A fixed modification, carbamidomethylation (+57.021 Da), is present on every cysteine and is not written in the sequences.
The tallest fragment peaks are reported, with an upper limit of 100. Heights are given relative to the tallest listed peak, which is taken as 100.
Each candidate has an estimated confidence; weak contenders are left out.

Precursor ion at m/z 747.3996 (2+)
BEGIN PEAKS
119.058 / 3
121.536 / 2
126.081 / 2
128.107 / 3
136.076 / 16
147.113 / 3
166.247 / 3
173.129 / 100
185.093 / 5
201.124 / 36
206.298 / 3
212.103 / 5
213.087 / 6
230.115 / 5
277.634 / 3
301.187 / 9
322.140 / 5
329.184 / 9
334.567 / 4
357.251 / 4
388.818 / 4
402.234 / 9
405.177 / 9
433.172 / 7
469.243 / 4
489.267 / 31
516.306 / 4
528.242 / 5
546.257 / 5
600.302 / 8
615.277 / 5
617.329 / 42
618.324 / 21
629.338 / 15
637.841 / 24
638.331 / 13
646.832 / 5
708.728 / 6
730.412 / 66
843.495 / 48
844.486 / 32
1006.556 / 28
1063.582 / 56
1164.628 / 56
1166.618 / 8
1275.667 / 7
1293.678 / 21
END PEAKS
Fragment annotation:
147.113	y1
301.187	y3
402.234	y4
489.267	y5
617.329	y6
730.412	y7
843.495	y8
1006.556	y9
1063.582	y10
1164.628	y11
201.124	b2
329.184	b3
600.302	y6-NH3
1275.667	y12-NH3
637.841	y12-H2O^2
638.331	y12-NH3^2
469.243	b5-H2O
173.129	a2
212.103	internal QT-H2O
230.115	internal QT
322.140	internal TGY
136.076	imm Y
Possible identities:
  SIQTGYLIQSTGPK picked at isotope +1, probability 50%
  SIQ[Deamidated]TGYLIQSTGPK, probability 40%
The extra dalton could be deamidation or an isotope peak.
Source protein: START domain-containing protein 10 (STARD10, Q9Y365); Precursor neutral mass: 1492.785 Da (M+1 peak)

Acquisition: The sample comes from Homo sapiens. Fragmentation | HCD.